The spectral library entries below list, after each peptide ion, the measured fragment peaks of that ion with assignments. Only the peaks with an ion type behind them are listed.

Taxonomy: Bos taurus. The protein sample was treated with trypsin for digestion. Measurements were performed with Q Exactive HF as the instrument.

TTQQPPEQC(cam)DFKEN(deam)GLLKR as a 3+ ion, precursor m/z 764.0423
(175.119 0.14) <y1+>
(185.092 0.11) <b2-H2O+>
(199.107 0.02) <PE-CO internal>
(200.139 0.02) <y3-NH3++>
(203.102 0.06) <b2+>
(212.103 0.04) <TQ-H2O internal>
(227.102 0.03) <PE internal>
(230.113 0.05) <TQ internal>
(257.124 0.19) <QQ internal>
(303.213 0.02) <y2+>
(313.150 0.12) <b3-H2O+>
(324.154 0.03) <PPE internal>
(331.161 0.05) <b3+>
(337.150 0.01) <PEQ-H2O internal>
(355.161 0.04) <PEQ internal>
(358.172 0.02) <TQQ internal>
(431.226 0.01) <a4+>
(441.210 0.02) <b4-H2O+>
(452.214 0.02) <QPPE internal>
(459.220 0.08) <b4+>
(553.324 0.02) <y9++>
(586.403 0.22) <y5+>
(630.219 0.02) <PEQC(cam)D internal>
(701.430 0.08) <y6+>
(727.270 0.08) <PPEQC(cam)D internal>
(746.365 0.02) <y12-NH3++>
(754.878 0.02) <y12++>
(830.472 0.06) <y7+>
(867.927 0.19) <y14++>
(907.946 0.09) <y15-NH3++>
(916.454 1.00) <y15++>
(971.973 0.12) <y16-NH3++>
(1036.006 0.02) <y17-NH3++>
(1105.635 0.05) <y9+>
(1220.671 0.02) <y10+>
(1380.690 0.02) <y11+>
(1508.754 0.02) <y12+>
(1734.846 0.01) <y14+>
(1735.850 0.02) <y14+ isotope>
Posterior probability: 0.99